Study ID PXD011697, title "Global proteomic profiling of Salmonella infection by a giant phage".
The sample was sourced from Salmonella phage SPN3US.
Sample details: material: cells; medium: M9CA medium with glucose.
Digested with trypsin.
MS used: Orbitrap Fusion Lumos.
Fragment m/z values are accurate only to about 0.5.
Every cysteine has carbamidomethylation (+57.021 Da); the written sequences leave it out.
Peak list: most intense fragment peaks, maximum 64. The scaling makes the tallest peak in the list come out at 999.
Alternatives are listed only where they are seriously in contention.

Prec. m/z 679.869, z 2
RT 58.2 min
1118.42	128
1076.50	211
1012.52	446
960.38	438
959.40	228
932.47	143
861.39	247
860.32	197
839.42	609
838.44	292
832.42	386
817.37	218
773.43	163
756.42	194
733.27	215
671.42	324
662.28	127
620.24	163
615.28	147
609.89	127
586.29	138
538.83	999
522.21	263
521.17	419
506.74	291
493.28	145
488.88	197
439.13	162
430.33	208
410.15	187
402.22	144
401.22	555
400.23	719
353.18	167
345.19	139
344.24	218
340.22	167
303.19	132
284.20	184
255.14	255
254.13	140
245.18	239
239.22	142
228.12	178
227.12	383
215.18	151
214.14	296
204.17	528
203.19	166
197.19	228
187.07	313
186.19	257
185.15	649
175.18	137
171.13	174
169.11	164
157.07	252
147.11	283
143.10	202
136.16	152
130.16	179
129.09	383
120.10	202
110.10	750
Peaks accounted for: 110.10 is immonium H | 400.23 is y4+ | 204.17 is y2+ | 521.17 is b4+ | 129.09 is y1-H2O+ | 227.12 is a2+ | 187.07 is y2-NH3+ | 838.44 is y8+ | 147.11 is y1+ | 255.14 is b2+ | 959.40 is b8+ | 860.32 is b7+ | 493.28 is a4+ | 303.19 is y3+
Peptide call: [Delta:H(2)C(2)]-DLEHPIEVPVGK (medium, 70%)